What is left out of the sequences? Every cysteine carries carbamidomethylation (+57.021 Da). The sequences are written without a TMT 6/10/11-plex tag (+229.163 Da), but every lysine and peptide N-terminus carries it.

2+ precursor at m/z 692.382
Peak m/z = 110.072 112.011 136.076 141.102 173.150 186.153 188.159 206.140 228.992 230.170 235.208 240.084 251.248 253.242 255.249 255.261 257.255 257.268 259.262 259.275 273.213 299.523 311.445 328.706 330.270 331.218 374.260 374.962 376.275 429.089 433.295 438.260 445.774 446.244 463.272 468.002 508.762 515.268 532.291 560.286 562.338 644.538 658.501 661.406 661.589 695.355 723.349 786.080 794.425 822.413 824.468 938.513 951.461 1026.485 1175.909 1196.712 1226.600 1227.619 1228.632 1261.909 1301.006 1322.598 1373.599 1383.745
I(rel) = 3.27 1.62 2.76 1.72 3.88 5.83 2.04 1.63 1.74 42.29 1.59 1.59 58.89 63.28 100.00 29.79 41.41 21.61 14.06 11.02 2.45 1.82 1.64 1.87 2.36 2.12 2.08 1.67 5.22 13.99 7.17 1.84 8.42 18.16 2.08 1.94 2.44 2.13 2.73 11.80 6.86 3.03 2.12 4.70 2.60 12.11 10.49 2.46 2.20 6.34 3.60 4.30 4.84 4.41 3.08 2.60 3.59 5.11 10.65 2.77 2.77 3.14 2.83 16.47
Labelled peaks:
immonium Y 136.076
whole tag 230.170
b1 331.218
y1 376.275
y2 433.295
b2 446.244
a3 532.291
b3 560.286
y3 562.338
y4 661.406
a4 695.355
b4 723.349
a5 794.425
b5 822.413
y5 824.468
y6 938.513
b6 951.461
parent 1383.745
Sequence: TDNYVEGK
Match confidence: 0.90
Other candidates: none in contention
Modified residues: only the fixed ones | Chemical formula: C55[13C]8H100N12[15N]2O20 | Calculated mass: 1382.7447 Da | Intensity explained: 26% | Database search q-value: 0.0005 | Order taken from the database: none

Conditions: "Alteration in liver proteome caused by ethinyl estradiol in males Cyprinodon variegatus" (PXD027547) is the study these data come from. This one is from Cyprinodon variegatus. Sample details: run type: fraction series; material: liver; sex: male; TMT mix: 5 ethinyl estradiol 100 ng/L pools and 5 solvent control (DMSO) pools; time: 7 days exposure. Digestion of the proteins employed trypsin. The experiment used LTQ Orbitrap Elite as its mass spectrometer.